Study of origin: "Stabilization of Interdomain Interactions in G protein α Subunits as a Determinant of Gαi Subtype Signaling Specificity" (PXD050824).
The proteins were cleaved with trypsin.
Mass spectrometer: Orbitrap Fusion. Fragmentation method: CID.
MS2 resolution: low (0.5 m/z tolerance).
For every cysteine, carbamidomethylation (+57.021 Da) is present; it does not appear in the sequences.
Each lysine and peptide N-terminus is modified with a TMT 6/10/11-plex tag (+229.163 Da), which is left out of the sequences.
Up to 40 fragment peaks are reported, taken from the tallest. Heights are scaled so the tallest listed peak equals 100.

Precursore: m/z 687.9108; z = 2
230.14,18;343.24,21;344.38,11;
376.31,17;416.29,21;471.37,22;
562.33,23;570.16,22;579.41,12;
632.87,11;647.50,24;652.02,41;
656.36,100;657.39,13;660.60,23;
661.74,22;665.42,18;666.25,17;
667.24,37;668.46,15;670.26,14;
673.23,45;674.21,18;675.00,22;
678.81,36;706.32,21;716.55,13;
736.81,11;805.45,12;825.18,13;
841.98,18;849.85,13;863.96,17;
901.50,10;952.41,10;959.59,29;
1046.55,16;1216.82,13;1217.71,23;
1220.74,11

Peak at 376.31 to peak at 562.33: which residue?
It works out to 186.02, which fits tryptophan (W) (residue mass 186.08).

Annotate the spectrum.
- b(1), 343.24
- y(1), 376.31
- b(2), 471.37
- y(2), 562.33
- precursor-H2O++, 678.81
- y(4), 805.45

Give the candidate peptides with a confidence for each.
LQVDQWK
ID confidence: 0.90

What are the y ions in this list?
y1, y2 and y4.

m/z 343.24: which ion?
m/z 343.24, ion b(1), the first residue (L), charge 1+.

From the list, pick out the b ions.
b1 and b2.